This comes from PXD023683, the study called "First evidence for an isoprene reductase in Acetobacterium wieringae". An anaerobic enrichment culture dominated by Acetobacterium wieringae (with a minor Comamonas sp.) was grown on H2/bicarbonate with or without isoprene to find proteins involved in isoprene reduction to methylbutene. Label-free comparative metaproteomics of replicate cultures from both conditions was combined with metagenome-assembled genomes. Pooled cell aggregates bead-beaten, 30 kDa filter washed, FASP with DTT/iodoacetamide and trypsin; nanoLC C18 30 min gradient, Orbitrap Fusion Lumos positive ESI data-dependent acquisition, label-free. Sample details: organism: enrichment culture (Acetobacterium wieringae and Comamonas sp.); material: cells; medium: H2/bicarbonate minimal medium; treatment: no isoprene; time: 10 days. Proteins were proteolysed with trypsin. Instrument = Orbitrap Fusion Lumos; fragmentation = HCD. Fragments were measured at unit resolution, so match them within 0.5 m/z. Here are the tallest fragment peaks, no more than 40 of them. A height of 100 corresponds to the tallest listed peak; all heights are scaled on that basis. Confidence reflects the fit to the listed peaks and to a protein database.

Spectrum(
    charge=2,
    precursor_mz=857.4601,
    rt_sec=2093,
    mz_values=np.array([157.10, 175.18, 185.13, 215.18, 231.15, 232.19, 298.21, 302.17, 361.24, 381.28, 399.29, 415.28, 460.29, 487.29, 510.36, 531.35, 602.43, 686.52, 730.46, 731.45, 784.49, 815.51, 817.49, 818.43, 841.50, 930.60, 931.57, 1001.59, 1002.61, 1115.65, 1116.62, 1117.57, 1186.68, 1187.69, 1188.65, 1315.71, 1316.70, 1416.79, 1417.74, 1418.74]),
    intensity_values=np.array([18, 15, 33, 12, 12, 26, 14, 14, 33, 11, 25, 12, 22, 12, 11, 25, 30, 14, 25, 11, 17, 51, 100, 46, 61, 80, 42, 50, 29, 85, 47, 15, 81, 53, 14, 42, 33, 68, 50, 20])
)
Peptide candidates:
1. ALITEANALSQAAVEGR	firm
Monoisotopic mass: 1712.9057 Da; Explained intensity: 83%; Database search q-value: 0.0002; Neutral mass: 1712.906 Da; Order not fixed by the main ion series: A1-L2
Annotated peaks: {"157.10": "a2 or y1-18", "175.18": "y1", "185.13": "b2", "215.18": "y2-17", "232.19": "y2", "298.21": "b3", "361.24": "y3", "381.28": "b4-18", "399.29": "b4", "460.29": "y4", "510.36": "b5-18", "531.35": "y5", "602.43": "y6", "730.46": "y7", "731.45": "y7 isotope", "784.49": "b8", "817.49": "y8", "818.43": "y8 isotope", "930.60": "y9", "931.57": "y9 isotope", "1001.59": "y10", "1002.61": "y10 isotope", "1115.65": "y11", "1116.62": "y11 isotope", "1186.68": "y12", "1187.69": "y12 isotope", "1315.71": "y13", "1316.70": "y13 isotope", "1416.79": "y14", "1417.74": "y14 isotope"}